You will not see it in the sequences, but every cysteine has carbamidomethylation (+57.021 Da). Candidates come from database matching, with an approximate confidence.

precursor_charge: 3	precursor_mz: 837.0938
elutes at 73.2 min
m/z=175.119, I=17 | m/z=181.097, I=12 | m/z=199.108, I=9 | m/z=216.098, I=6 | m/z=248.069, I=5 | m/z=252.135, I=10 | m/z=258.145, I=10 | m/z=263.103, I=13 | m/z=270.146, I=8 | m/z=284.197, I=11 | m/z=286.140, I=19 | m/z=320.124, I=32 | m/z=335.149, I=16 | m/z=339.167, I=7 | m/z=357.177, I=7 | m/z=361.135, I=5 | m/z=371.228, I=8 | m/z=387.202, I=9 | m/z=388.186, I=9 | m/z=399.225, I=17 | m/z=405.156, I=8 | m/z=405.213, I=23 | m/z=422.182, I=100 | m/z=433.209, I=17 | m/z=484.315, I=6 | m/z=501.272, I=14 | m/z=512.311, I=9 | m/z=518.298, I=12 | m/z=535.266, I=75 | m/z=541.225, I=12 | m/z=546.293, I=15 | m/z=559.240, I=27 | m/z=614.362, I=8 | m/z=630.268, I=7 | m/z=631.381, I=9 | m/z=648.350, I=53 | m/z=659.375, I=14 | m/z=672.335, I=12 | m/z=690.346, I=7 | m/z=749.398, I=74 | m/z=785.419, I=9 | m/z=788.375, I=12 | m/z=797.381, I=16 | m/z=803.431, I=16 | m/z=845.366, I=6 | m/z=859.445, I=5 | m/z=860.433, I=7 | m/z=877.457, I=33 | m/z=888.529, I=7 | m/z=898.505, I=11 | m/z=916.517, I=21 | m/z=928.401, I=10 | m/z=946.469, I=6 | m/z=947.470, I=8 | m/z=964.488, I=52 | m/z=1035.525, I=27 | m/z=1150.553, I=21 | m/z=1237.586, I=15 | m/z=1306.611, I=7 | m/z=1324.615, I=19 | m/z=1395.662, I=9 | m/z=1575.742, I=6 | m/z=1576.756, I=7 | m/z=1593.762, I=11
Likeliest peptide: FDGLLLSGLPTASSDASQTLISCR - 99%
Modified residues: only the fixed ones | Chemical formula: C107H177N29O38S | Calculated monoisotopic mass: 2508.2530 Da | Mass error: +2.6 ppm | Backbone bonds with an ion: 20 of 23 | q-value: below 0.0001 | Precursor neutral mass: 2508.260 Da
Peaks accounted for:
175.119	y1
181.097	internal PT-H2O
199.108	internal PT
216.098	internal SQ
248.069	internal SC
252.135	internal PTA-H2O
258.145	internal LSG
263.103	b2
270.146	internal PTA
284.197	internal GLL
286.140	internal DGL
320.124	b3
335.149	y2
357.177	internal PTAS
361.135	internal ASSD
371.228	internal LLSG
388.186	internal ASQT
399.225	internal DGLL
405.156	y3-NH3
405.213	a4
422.182	y3
433.209	b4
518.298	a5
535.266	y4
546.293	b5
559.240	internal PTASSD
631.381	a6
648.350	y5
659.375	b6
749.398	y6
785.419	b8-H2O
788.375	y15-H2O^2
797.381	y15^2
803.431	b8
859.445	y7-H2O
860.433	y7-NH3
877.457	y7
898.505	b9-H2O
916.517	b9
947.470	y8-NH3
964.488	y8
1035.525	y9
1150.553	y10
1237.586	y11
1306.611	y12-H2O
1324.615	y12
1395.662	y13
1575.742	y15-H2O
1576.756	y15-H2O 13C
1593.762	y15

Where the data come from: Digestion was done with trypsin. Fragmentation was carried out by HCD.